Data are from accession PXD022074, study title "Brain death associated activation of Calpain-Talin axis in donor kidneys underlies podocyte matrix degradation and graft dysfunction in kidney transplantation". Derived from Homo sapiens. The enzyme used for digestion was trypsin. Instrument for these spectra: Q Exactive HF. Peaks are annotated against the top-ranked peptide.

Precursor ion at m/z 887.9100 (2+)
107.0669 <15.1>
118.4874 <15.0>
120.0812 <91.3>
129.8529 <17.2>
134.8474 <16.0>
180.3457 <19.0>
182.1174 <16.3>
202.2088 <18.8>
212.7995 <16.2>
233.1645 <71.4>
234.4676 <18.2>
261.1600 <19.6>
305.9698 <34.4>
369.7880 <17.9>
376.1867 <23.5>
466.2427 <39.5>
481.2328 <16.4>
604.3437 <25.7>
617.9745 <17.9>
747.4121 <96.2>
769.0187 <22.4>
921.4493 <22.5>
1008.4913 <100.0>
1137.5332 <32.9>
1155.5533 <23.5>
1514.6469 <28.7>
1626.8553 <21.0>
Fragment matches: 466.2427 (y3 +YQR), 747.4121 (y6 +PAL), 921.4493 (y7 +C(+71.04)), 1008.4913 (y8 +S), 1137.5332 (y9 +E), 1514.6469 (y12 +DDF), 261.1600 (b2 +FL), 376.1867 (b3 +D), 233.1645 (a2), 120.0812 (imm(F))
Sequence: FLDDFESC(+71.04)PALYQR - 90%
Formula: C80H115N19O25S
Theoretical neutral mass: 1773.8032 Da
Bond coverage: 7 of 13
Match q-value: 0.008
Source protein: Gamma-glutamylaminecyclotransferase (GGACT, Q9BVM4)
Residues: 77-90
Neutral mass: 1773.805 Da
Order not fixed by the main ion series: F1-L2, D4-F5, P9-L11, Y12-R14